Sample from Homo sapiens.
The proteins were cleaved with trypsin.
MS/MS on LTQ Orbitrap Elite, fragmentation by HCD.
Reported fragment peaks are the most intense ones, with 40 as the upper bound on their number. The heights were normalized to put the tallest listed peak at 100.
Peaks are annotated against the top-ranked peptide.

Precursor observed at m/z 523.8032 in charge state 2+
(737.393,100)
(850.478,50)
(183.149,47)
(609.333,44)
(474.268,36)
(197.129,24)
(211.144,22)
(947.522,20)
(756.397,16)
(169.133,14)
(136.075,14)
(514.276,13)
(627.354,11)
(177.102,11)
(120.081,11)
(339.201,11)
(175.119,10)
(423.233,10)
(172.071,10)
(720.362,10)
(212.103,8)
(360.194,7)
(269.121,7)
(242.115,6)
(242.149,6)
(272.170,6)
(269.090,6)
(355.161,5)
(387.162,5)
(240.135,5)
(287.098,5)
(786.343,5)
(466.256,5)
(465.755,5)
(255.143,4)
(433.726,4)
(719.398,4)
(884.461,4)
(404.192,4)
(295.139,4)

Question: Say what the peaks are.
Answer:
175.119  y1 +R
423.233  y3 +FT
609.333  y5 +SV
737.393  y6 +Q
850.478  y7 +I
947.522  y8 +P
474.268  y8²⁺
197.129  b2 +VP
720.362  y6-NH3
360.194  y6-H2O²⁺
465.755  y8-NH3²⁺
169.133  a2
183.149  PI-CO internal
211.144  PI internal
242.149  IQ internal
339.201  PIQ internal
120.081  imm F
466.256  y8-NH3²⁺+i

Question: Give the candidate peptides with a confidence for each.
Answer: VPIQSVFTR (prob. 0.99)

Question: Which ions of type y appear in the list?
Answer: y1, y3, y5, y6, y7 and y8.

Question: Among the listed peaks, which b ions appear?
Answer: b2.

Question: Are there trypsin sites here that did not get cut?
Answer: Missed sites: 0.